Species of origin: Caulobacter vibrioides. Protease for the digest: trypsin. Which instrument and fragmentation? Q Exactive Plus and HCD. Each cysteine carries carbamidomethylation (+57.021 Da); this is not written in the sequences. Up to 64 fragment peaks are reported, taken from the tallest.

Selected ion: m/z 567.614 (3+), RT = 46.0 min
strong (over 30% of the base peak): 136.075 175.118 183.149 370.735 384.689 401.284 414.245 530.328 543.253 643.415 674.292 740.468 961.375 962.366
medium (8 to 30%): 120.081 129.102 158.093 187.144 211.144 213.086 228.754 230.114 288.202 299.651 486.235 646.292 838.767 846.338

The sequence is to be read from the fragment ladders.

The neutral mass is 1699.820 Da for the 3+ precursor at m/z 567.614.

y series, reading in from the C-terminus, initial value water plus a proton (19.018):
y1 175.118: +156.100 = R
y2 288.202: +113.084 = L/I
y3 401.284: +113.082 = L/I
y4 530.328: +129.044 = E
y5 643.415: +113.087 = L/I
y6 740.468: +97.053 = P
Beyond the last y ion, up to the whole peptide (MH+): 960.36 = a gap of unknown composition

Reading the b ions from the N-terminus, with a proton (1.007) as the start:
b ion 486.235: +485.228 = a gap of unknown composition
b ion 543.253: +57.018 = G
b ion 674.292: +131.039 = M
b ion 846.338: +172.046 = a gap that could be D + G
b ion 961.375: +115.037 = D

Putting the steps together: [gap 485.228]GM[gap 172.046]DPLELLR. This is not a full sequence. Any L could be I.

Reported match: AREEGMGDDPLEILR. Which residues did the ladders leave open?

AREE weighs 485.223, for the gap of 485.228.
GD weighs 172.048, for the gap of 172.046.
Its calculated mass is 1699.820 Da, and the precursor gives 1699.820.

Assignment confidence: confident, 99%
Ions assigned:
175.118 → y1
288.202 → y2
401.284 → y3
530.328 → y4
643.415 → y5
740.468 → y6
370.735 → y6^2+
486.235 → b4
543.253 → b5
674.292 → b6
846.338 → b8
961.375 → b9
158.093 → y1-NH3
646.292 → a6
183.149 → int PL-CO
211.144 → int PL
213.086 → int DP